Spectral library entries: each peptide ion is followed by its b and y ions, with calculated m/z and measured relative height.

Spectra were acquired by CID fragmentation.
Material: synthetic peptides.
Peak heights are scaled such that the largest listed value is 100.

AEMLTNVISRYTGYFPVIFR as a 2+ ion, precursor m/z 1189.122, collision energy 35
435.271 2 y(3)
546.259 1 b(5)
631.393 18 y(5)
660.302 2 b(6)
753.399 4 y(12)++
759.371 3 b(7)
778.461 8 y(6)
800.395 2 b(14)++
809.941 1 y(13)++
859.475 8 y(14)++
872.455 2 b(8)
873.930 2 b(15)++
916.496 4 y(15)++
941.524 6 y(7)
959.487 1 b(9)
967.020 4 y(16)++
998.546 14 y(8)
1023.562 8 y(17)++
1028.532 2 b(18)++
1089.082 100 y(18)++
1099.594 16 y(9)
1102.066 4 b(19)++
1115.588 11 b(10)
1153.604 3 y(19)++
1262.657 26 y(10)
1278.651 4 b(11)
1379.699 5 b(12)
1418.758 2 y(11)
1436.720 4 b(13)
1599.784 10 b(14)
1618.874 1 y(13)
1746.852 13 b(15)
1942.973 3 b(17)

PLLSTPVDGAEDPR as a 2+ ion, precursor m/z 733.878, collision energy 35
211.144 2 b(2)
272.172 55 y(2)
324.228 8 b(3)
411.260 4 b(4)
478.228 1 y(9)++
512.308 10 b(5)
516.241 1 y(4)
587.278 1 y(5)
628.810 2 y(12)++
644.300 16 y(6)
685.352 2 y(13)++
708.429 2 b(7)
759.327 4 y(7)
823.456 15 b(8)
955.448 68 y(9)
1056.496 11 y(10)
1080.557 3 b(11)
1143.528 16 y(11)
1195.584 100 b(12)
1256.612 10 y(12)

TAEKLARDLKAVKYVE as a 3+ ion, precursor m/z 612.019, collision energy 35
247.129 2 y(2)
302.135 1 b(3)
385.730 1 b(7)++
410.192 2 y(3)
418.747 2 y(7)++
443.243 5 b(8)++
475.289 15 y(8)++
499.785 7 b(9)++
538.287 6 y(4)
543.314 3 b(5)
563.833 100 b(10)++
599.351 3 b(11)++
637.356 4 y(5)
646.372 3 y(11)++
648.885 12 b(12)++
702.914 7 y(12)++
708.393 15 y(6)
712.933 18 b(13)++
766.962 12 y(13)++
770.452 2 b(7)
794.464 16 b(14)++
831.483 15 y(14)++
836.488 5 y(7)
843.999 18 b(15)++
867.001 2 y(15)++
885.479 21 b(8)
949.572 2 y(8)
998.563 3 b(9)

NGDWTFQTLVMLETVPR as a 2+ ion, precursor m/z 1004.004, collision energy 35
371.240 11 y(3)
472.288 22 y(4)
473.178 10 b(4)
529.307 2 y(9)++
574.226 5 b(5)
601.330 53 y(5)
714.414 41 y(6)
721.294 5 b(6)
845.455 100 y(7)
849.353 8 b(7)
860.958 8 y(14)++
918.472 1 y(15)++
944.523 61 y(8)
946.982 8 y(16)++
950.400 7 b(8)
1057.607 24 y(9)
1063.484 12 b(9)
1158.655 34 y(10)
1162.553 27 b(10)
1286.714 29 y(11)
1293.593 12 b(11)
1406.677 18 b(12)
1433.782 22 y(12)
1534.830 15 y(13)
1535.720 27 b(13)
1636.768 6 b(14)
1720.909 4 y(14)
1735.836 5 b(15)

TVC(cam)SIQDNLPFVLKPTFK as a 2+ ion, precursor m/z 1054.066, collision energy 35
361.154 3 b(3)
395.229 3 y(3)
448.186 2 b(4)
492.282 55 y(4)
561.270 3 b(5)
620.377 28 y(5)
652.392 1 y(11)++
689.329 4 b(6)
733.461 25 y(6)
773.935 4 y(13)++
804.356 10 b(7)
808.429 1 b(14)++
830.477 6 y(14)++
832.529 16 y(7)
856.956 2 b(15)++
873.993 9 y(15)++
907.479 2 b(16)++
918.399 9 b(8)
954.008 66 y(16)++
979.598 8 y(8)
981.014 7 b(17)++
1003.543 7 y(17)++
1031.483 46 b(9)
1076.650 100 y(9)
1128.535 2 b(10)
1189.734 13 y(10)
1275.604 5 b(11)
1303.777 43 y(11)
1374.672 16 b(12)
1418.804 31 y(12)
1487.756 17 b(13)
1546.863 30 y(13)
1615.851 6 b(14)
1659.947 4 y(14)
1712.904 2 b(15)
1746.979 6 y(15)
1907.010 1 y(16)
1961.020 1 b(17)

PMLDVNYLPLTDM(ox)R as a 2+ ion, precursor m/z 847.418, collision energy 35
322.154 6 y(2)
342.185 3 b(3)
437.181 2 y(3)
457.212 16 b(4)
538.229 7 y(4)
556.280 9 b(5)
651.313 2 y(5)
670.323 6 b(6)
733.371 2 y(12)++
748.366 100 y(6)
798.892 4 y(13)++
833.386 13 b(7)
861.450 29 y(7)
946.470 24 b(8)
1024.513 14 y(8)
1138.556 28 y(9)
1156.607 4 b(10)
1237.625 8 y(10)
1257.655 2 b(11)
1352.651 7 y(11)
1372.682 6 b(12)
1465.736 5 y(12)

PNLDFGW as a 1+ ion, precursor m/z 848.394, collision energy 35
262.119 2 y(2)
325.187 16 b(3)
409.187 4 y(3)
440.214 81 b(4)
524.214 7 y(4)
587.282 100 b(5)
637.298 18 y(5)
644.304 65 b(6)
751.341 5 y(6)

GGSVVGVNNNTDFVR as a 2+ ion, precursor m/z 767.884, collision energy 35
274.187 3 y(2)
301.151 5 b(4)
400.219 10 b(5)
421.256 9 y(3)
457.241 3 b(6)
536.283 9 y(4)
556.309 10 b(7)
568.278 1 y(10)++
617.812 28 y(11)++
637.330 9 y(5)
667.347 4 y(12)++
670.352 3 b(8)
710.863 3 y(13)++
751.373 11 y(6)
784.395 1 b(9)
865.416 19 y(7)
898.438 2 b(10)
979.459 86 y(8)
999.485 3 b(11)
1078.528 17 y(9)
1114.512 6 b(12)
1135.549 100 y(10)
1234.617 20 y(11)
1261.581 3 b(13)
1360.649 7 b(14)

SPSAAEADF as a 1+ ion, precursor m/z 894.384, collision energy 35
272.124 3 b(3)
343.161 4 b(4)
414.198 11 b(5)
481.193 2 y(4)
543.241 35 b(6)
552.230 7 y(5)
614.278 38 b(7)
623.267 5 y(6)
710.299 7 y(7)
729.305 100 b(8)
807.352 8 y(8)

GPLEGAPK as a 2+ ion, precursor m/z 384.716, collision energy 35
147.113 4 y(1)
155.081 32 b(2)
186.616 2 y(4)++
244.166 28 y(2)
251.137 2 y(5)++
268.166 22 b(3)
307.679 14 y(6)++
315.203 7 y(3)
356.205 42 y(7)++
372.224 100 y(4)
397.208 38 b(4)
454.230 4 b(5)
501.267 59 y(5)
525.267 14 b(6)
614.351 45 y(6)
622.320 7 b(7)

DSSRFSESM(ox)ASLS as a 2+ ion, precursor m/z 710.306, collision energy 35
219.134 4 y(2)
306.166 4 y(3)
377.203 4 y(4)
446.199 4 b(4)
522.209 4 b(9)++
524.238 4 y(5)
557.727 20 b(10)++
565.761 2 y(10)++
593.268 13 b(5)
601.243 33 b(11)++
609.277 5 y(11)++
611.271 15 y(6)
652.793 15 y(12)++
657.785 100 b(12)++
680.300 15 b(6)
740.313 4 y(7)
809.342 22 b(7)
827.345 4 y(8)
896.374 7 b(8)
974.414 5 y(9)
1043.410 13 b(9)
1114.447 18 b(10)
1201.479 20 b(11)

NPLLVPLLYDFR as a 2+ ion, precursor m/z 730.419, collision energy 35
212.103 1 b(2)
322.187 11 y(2)
325.187 11 b(3)
413.727 4 y(6)++
437.214 5 y(3)
438.271 30 b(4)
462.253 2 y(7)++
511.787 2 y(8)++
537.340 45 b(5)
568.329 2 y(9)++
600.278 10 y(4)
624.871 6 y(10)++
634.392 3 b(6)
673.398 8 y(11)++
713.362 15 y(5)
747.476 2 b(7)
826.446 2 y(6)
860.560 6 b(8)
923.499 100 y(7)
1022.567 39 y(8)
1023.624 25 b(9)
1135.651 13 y(9)
1138.651 4 b(10)
1248.735 1 y(10)